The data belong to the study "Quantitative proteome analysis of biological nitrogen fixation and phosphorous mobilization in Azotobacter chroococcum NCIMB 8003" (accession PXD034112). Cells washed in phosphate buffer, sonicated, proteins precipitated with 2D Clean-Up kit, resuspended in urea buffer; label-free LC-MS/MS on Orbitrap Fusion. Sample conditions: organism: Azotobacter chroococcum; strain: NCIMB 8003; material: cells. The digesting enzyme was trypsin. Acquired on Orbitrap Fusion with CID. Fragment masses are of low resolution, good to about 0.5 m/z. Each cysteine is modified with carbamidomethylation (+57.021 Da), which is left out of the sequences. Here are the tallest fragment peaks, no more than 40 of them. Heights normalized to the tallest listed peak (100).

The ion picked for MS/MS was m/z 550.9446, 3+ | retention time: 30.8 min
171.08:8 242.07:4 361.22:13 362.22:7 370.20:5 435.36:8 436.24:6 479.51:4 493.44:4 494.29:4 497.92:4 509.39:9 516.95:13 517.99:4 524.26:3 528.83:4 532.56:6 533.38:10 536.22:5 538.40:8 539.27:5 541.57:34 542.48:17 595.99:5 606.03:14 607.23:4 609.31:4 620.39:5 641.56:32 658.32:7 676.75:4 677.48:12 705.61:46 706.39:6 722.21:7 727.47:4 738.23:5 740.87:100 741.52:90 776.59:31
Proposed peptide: VAAGAAGGHWDPQNTAK
Est. probability: 99%
Molecular formula: C71H107N23O23
Cleavages seen: 7 of 16
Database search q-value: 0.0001
Order not shown by the fragments: G7-D11, P12-K17
What each peak is:
b2 171.08
b3 242.07
b5 370.20
y11++ 606.03
y12++ 641.56
y6 658.32
y13++ 676.75
y14++ 705.61
y15++ 740.87
y16++ 776.59